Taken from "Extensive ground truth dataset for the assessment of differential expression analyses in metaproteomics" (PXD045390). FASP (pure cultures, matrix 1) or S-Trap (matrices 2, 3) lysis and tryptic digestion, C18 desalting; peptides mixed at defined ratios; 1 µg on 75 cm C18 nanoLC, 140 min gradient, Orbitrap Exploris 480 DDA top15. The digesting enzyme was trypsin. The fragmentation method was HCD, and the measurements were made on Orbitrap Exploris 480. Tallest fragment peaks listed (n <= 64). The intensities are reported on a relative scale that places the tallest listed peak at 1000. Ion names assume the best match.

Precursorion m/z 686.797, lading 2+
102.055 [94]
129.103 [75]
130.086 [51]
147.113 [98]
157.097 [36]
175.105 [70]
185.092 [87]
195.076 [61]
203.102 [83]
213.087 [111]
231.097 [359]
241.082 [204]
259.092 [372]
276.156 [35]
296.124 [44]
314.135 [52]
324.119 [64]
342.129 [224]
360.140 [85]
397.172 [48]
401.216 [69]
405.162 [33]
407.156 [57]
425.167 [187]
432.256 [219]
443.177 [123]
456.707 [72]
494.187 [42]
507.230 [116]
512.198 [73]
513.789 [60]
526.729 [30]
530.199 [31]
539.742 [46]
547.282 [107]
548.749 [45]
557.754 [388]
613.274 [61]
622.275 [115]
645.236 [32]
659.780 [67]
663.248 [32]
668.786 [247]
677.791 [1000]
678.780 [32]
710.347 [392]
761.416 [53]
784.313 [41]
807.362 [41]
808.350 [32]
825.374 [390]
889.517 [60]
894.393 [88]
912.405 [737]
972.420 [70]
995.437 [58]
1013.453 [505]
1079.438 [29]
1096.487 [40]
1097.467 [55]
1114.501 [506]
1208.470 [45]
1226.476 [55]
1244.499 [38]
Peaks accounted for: 147.113 y1+ +K | 276.156 y2+ +E | 432.256 y3+ +R | 547.282 y4+ +D | 710.347 y5+ +Y | 825.374 y6+ +D | 912.405 y7+ +S | 456.707 y7++ | 1013.453 y8+ +T | 507.230 y8++ | 1114.501 y9+ +T | 557.754 y9++ | 622.275 y10++ +E | 259.092 b2+ +EE | 360.140 b3+ +T | 663.248 b6+ +TSD | 1226.476 b10+ | 129.103 y1-H2O+ | 130.086 y1-NH3+ | 807.362 y6-H2O+ | 808.350 y6-NH3+ | 894.393 y7-H2O+ | 995.437 y8-H2O+ | 1096.487 y9-H2O+ | 1097.467 y9-NH3+ | 548.749 y9-H2O++ | 613.274 y10-H2O++ | 241.082 b2-H2O+ | 342.129 b3-H2O+ | 443.177 b4-H2O+ | 645.236 b6-H2O+ | 1208.470 b10-H2O+ | 102.055 a1+ | 231.097 a2+ | 677.791 parent-H2O++ | 185.092 internal TT-H2O | 203.102 internal TT | 405.162 internal TTSD
Shortlist:
- EETTSDYDREK [99%]
Explained intensity: 80%; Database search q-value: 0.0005; Residues the ladder does not order: none